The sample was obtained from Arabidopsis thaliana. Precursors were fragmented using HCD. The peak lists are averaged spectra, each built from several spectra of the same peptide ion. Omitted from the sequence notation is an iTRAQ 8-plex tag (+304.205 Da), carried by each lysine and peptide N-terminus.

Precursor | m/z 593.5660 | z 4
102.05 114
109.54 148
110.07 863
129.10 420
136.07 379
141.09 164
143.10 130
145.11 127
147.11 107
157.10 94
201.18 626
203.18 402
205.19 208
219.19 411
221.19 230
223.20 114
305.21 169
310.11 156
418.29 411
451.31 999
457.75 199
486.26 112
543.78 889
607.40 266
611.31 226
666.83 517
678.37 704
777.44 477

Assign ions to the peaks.
451.31 y_1 +K; 607.40 y_3 +GV; 418.29 b_1 +L; 678.37 b_3 +ME; 777.44 b_4 +V; 457.75 b_5 2+ +H; 486.26 b_6 2+ +G; 543.78 b_7 2+ +D; 666.83 b_9-H2O 2+; 129.10 internal VG-CO; 157.10 internal VG; 310.11 internal HGD; 102.05 Imm-E; 110.07 Imm-H; 136.07 Imm-Y; 305.21 tag ion

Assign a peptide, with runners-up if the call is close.
LMEVHGDYTAEDVGVK
Estimated probability: 99%

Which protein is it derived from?
Small ribosomal subunit protein eS1y (RPS3AB, Q42262), residues 228 to 243.

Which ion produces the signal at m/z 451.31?
m/z 451.31 represents y_1, namely the last residue (K), charge 1+.

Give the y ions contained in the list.
y1 and y3.